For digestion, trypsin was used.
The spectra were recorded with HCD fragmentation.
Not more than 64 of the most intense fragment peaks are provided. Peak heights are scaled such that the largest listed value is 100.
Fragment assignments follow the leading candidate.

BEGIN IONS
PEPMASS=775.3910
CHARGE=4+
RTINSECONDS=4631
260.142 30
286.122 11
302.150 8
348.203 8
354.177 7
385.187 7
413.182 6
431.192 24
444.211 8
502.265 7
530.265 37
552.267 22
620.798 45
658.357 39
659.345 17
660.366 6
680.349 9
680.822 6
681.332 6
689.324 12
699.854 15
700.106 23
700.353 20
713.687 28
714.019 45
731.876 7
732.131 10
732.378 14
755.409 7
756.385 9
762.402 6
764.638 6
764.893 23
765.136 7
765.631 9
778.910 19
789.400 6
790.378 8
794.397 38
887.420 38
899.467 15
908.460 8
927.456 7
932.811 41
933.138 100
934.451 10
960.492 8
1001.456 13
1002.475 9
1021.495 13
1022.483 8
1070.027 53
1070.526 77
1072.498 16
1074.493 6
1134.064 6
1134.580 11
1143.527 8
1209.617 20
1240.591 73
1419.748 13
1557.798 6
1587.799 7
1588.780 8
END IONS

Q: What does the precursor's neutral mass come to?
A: 3097.535 Da, calculated as (m/z − 1.00728) × 4.

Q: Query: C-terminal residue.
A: Arginine, R.

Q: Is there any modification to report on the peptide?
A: Yes. Reportable: carbamylation on the N-terminus.

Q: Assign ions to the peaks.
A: {"790.378": "y6", "887.420": "y7 +P", "444.211": "y7++", "1001.456": "y8 +N", "1072.498": "y9 +A", "1143.527": "y10 +A", "1240.591": "y11 +P", "620.798": "y11++", "689.324": "y12++ +H", "1587.799": "y14 +PL", "794.397": "y14++", "908.460": "y16++ +LD", "1021.495": "y18++ +PE", "681.332": "y18+++", "1070.027": "y19++ +P", "713.687": "y19+++", "1134.064": "y20++ +K", "789.400": "y21+++ +V", "932.811": "y25+++", "699.854": "y25++++", "731.876": "y26++++ +K", "960.492": "b8", "756.385": "b13++", "680.822": "y12-NH3++", "286.122": "b2-NH3", "302.150": "int(PGF)", "348.203": "int(PLH)", "354.177": "int(PAAN)", "431.192": "int(PGFE)", "530.265": "int(PGFEV)", "552.267": "int(PPELD)", "658.357": "int(PGFEVK)", "700.106": "y25++++ 13C", "700.353": "y25++++ 13C2", "714.019": "y19+++ 13C", "732.131": "y26++++ 13C", "732.378": "y26++++ 13C2", "933.138": "y25+++ 13C", "1070.526": "y19++ 13C"}

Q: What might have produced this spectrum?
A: {"[Carbamyl]-MKPGFEVKPPELDPLHPAANPMEHFAR": "good, 95%", "MKPGFEVK[Carbamyl]PPELDPLHPAANPMEHFAR": "speculative, 5%"}